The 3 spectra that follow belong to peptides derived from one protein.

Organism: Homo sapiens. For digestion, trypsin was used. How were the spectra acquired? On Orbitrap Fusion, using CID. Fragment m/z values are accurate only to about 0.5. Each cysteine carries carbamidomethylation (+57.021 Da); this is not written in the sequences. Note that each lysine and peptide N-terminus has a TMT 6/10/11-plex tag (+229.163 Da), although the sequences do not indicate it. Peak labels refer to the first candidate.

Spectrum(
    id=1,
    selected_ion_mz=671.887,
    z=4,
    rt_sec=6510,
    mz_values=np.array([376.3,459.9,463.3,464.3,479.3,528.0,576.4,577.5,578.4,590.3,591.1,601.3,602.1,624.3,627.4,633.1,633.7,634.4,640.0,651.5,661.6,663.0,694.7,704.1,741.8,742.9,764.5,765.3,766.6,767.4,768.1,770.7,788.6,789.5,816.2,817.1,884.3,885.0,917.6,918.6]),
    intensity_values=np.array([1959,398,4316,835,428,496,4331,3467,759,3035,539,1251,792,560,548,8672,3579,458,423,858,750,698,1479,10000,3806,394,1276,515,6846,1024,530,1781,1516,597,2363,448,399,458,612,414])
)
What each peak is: [(704.1, "b15(3+)"), (633.1, "b13(3+)"), (766.6, "b10(2+)"), (576.4, "y3"), (463.3, "y2"), (816.2, "b11(2+)"), (376.3, "y1"), (770.7, "b17(3+) or y5-18"), (788.6, "y5"), (601.3, "b7(2+)"), (464.3, "y2 M+1"), (917.6, "y6"), (789.5, "y5 M+1")]
Candidates: {"MISKPADSQDVHELVLSK": "99%"}

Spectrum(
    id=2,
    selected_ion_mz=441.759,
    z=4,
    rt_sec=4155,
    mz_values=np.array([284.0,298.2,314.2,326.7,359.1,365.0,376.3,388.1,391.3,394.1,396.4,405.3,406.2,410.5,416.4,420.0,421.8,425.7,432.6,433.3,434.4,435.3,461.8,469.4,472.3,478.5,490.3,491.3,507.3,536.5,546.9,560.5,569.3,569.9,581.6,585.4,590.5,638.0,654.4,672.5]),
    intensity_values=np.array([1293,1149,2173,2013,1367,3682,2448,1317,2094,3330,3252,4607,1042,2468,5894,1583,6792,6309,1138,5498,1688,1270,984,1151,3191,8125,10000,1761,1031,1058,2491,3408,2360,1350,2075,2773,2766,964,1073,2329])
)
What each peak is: [(490.3, "y3"), (478.5, "y7(2+)"), (421.8, "y6(2+)"), (433.3, "y2"), (405.3, "b5(2+)"), (365.0, "y8(3+)"), (394.1, "y9(3+)"), (472.3, "b2"), (585.4, "b3"), (590.5, "y9(2+)"), (546.9, "y8(2+)"), (376.3, "y1"), (569.3, "b8(2+)"), (672.5, "b4"), (491.3, "y3 M+1"), (434.4, "y2 M+1"), (654.4, "b4-18"), (461.8, "b6(2+)"), (638.0, "b9(2+) or y10-18(2+)")]
Candidates: {"EIISHISQHGGK": "99%"}

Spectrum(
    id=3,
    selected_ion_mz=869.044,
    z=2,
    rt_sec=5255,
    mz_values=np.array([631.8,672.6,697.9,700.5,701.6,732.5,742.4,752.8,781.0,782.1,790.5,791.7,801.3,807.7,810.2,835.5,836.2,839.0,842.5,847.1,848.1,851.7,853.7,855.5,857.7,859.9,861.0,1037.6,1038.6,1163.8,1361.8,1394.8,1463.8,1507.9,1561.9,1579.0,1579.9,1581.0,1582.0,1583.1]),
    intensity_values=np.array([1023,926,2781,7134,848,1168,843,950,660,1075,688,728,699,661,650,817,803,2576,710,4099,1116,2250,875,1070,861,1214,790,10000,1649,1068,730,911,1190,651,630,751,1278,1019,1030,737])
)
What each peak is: [(1037.6, "y10"), (700.5, "b2"), (697.9, "y11(2+)"), (1038.6, "y10 M+1"), (859.9, "precursor-18(2+)"), (1463.8, "b10"), (732.5, "b10(2+)"), (782.1, "b11(2+)"), (1163.8, "b7"), (672.6, "a2"), (1394.8, "y11"), (701.6, "b2 M+1"), (742.4, "y7")]
Candidates: {"IKPPTPAVSNVR": "99%"}

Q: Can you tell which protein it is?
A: Structural maintenance of chromosomes flexible hinge domain-containing protein 1 (SMCHD1, A6NHR9).